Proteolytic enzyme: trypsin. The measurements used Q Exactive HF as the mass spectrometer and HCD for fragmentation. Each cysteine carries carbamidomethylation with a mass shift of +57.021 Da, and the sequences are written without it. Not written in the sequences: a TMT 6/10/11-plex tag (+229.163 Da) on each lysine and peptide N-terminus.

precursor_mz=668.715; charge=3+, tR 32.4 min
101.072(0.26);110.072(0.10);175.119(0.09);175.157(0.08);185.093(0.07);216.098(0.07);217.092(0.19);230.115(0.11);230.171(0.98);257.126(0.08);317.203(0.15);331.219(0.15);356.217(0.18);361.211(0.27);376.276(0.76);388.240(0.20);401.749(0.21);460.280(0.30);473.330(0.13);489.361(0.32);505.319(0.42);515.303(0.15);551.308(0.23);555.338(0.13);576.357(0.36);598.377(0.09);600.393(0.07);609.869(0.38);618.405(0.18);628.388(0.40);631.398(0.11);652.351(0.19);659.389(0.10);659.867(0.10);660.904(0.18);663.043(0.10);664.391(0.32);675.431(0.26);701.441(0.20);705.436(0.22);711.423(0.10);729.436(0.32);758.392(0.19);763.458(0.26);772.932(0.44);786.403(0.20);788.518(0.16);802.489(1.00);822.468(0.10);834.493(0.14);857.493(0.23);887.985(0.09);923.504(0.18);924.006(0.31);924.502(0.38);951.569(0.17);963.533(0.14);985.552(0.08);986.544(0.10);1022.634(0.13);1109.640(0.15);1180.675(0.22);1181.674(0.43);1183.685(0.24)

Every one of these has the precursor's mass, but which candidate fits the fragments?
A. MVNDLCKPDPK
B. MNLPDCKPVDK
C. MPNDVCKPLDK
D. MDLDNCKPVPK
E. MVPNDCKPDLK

Chosen: E (MVPNDCKPDLK). Matching the b and y ions to the spectrum gives 6 for A, 3 for B, 8 for C, 4 for D and 11 for E.

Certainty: 99%
Ion assignments:
m/z 230.17: intact tag
m/z 361.21: b(1)
m/z 376.28: y(1)
m/z 460.28: b(2)
m/z 489.36: y(2)
m/z 609.87: y(6)^2
m/z 652.35: b(7)^2
m/z 663.04: p-NH3^3
m/z 701.44: y(4)
m/z 758.39: b(9)^2
m/z 772.93: y(9)^2
m/z 786.40: b(5)
m/z 822.47: y(10)^2
Probable second peptide in the scan: TPSLTQQSQPSLEK, 3+, precursor 668.05. Ions: y(2) 505.32, b(3) 515.30, y(3) 618.41, b(4) 628.39, y(4) 705.44, b(5) 729.44, y(5) 802.49, b(6) 857.49, b(7) 985.55